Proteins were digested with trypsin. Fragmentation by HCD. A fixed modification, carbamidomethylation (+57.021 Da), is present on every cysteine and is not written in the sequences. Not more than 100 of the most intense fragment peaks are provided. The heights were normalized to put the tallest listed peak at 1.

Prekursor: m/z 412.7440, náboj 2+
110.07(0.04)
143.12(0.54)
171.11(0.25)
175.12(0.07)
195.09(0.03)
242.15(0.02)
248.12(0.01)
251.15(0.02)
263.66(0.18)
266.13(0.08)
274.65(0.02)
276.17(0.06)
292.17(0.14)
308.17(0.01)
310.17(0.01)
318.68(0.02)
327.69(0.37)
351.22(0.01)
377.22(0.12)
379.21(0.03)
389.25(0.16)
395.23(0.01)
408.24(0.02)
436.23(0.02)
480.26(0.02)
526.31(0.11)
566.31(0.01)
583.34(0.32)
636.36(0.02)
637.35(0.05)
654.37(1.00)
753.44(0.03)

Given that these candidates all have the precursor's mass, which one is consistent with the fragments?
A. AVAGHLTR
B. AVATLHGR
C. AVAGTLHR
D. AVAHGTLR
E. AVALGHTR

Choice A (AVAGHLTR).

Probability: 99%
Annotated peaks: y6 = 654.37, a2 = 143.12, y6²⁺ = 327.69, y5 = 583.34, b2 = 171.11, y4²⁺ = 263.66, y3 = 389.25, y5²⁺ = 292.17, y7²⁺ = 377.22, y4 = 526.31, int. AGH = 266.13, y1 = 175.12, y2 = 276.17, y6-NH3 = 637.35, imm H = 110.07, int. AGHL = 379.21, int. GH = 195.09, y7 = 753.44, b3 = 242.15, y6-H2O = 636.36, a5 = 408.24, y6-H2O²⁺ = 318.68, int. HL = 251.15, b5 = 436.23, int. GHL = 308.17, y5-NH3 = 566.31